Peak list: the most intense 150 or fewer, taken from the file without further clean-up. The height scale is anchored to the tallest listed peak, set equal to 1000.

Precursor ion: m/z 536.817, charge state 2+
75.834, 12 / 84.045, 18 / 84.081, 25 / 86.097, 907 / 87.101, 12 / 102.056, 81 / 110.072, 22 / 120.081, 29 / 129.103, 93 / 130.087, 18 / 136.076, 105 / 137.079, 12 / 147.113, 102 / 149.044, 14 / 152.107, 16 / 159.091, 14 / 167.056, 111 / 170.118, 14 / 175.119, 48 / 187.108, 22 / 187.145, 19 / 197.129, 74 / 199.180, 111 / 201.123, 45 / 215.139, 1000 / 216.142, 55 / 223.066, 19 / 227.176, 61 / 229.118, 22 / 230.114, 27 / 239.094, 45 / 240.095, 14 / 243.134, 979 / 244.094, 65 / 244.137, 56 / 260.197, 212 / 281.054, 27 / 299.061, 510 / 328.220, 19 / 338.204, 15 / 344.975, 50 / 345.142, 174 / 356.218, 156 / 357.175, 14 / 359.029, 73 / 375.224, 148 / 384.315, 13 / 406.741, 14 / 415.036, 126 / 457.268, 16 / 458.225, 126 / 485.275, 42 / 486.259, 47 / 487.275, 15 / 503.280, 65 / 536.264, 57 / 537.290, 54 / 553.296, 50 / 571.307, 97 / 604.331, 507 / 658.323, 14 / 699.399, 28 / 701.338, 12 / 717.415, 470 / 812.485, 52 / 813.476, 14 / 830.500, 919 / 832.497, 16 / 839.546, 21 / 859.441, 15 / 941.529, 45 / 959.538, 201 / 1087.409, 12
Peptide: LELLTQDLK, 0.99
Mods: none; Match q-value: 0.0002; Protein match: Major facilitator superfamily (MFS) profile domain-containing protein (SMACR_12747, A0A8S8ZWR1); Position in protein: 80-88; Organism: Sordaria macrospora; Order not shown by the fragments: none
Peaks accounted for: 215.14 (a2), 243.13 (b2), 830.50 (y7), 86.10 (immonium L/I), 604.33 (y5), 717.42 (y6), 260.20 (y2), 959.54 (y8), 345.14 (internal TQD), 356.22 (b3), 375.22 (y3), 458.23 (internal LTQD), 199.18 (internal LL-CO), 147.11 (y1), 129.10 (y1-H2O), 102.06 (immonium E), 503.28 (y4), 244.09 (internal QD), 227.18 (internal LL), 244.14 (b2 iso1), 216.14 (a2 iso1), 812.49 (y7-H2O), 486.26 (y4-NH3), 941.53 (y8-H2O), 201.12 (internal DL-CO), 485.28 (y4-H2O), 699.40 (y6-H2O), 230.11 (internal TQ), 84.08 (immonium K-NH3), 229.12 (internal DL), 328.22 (a3), 84.05 (immonium E-H2O), 130.09 (y1-NH3), 457.27 (internal ELLT), 338.20 (b3-H2O), 357.18 (internal QDL), 813.48 (y7-NH3), 87.10 (immonium L/I iso1)

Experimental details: Sample: Sordaria macrospora. Conditions of this sample: material: mycelium; medium: biomalt maize medium (BMM), liquid; time: 3 days growth; extract: anti-TagRFP-T pulldown, in-gel tryptic digest. The protein sample was treated with trypsin for digestion. The data come from Q Exactive HF. Fragment peaks have been charge-reduced to 1+ wherever their charge could be determined.